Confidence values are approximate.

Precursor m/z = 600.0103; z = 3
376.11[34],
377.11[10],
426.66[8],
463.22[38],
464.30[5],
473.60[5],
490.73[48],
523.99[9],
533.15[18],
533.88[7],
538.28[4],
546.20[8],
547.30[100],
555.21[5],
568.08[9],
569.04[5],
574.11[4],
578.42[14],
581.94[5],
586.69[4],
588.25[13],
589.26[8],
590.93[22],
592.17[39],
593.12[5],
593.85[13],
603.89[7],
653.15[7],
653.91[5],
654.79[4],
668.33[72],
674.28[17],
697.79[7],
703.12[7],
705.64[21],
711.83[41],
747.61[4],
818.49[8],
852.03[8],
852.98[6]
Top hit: [TMT6plex]-EHEGAVQLLESK[TMT6plex] - 99%
Mods: a TMT 6/10/11-plex tag on the N-terminus and a TMT 6/10/11-plex tag on K12; Chemical formula: C73[13C]8H134N18[15N]2O25; Calculated mass: 1797.0038 Da; Error: +2.9 ppm; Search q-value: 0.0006
Explained peaks: {"376.11": "y1", "463.22": "y2", "592.17": "y3", "818.49": "y5", "473.60": "y6++", "426.66": "b6++", "490.73": "b7++", "547.30": "b8++", "603.89": "b9++", "668.33": "b10++", "711.83": "b11++", "578.42": "y9-H2O++", "593.85": "precursor-H2O+++", "464.30": "y2 iso1", "593.12": "y3 iso1"}

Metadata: The study covers Homo sapiens and Mus musculus. Sample conditions: material: hippocampus; tmt channels: Ubqln2 knockout and wild type littermates mixed; method: TMT10-plex SPS-MS3, Orbitrap Fusion; fraction: 11. Protease for the digest: trypsin. Fragmentation was done with CID. Expect fragment mass errors of up to 0.5 m/z.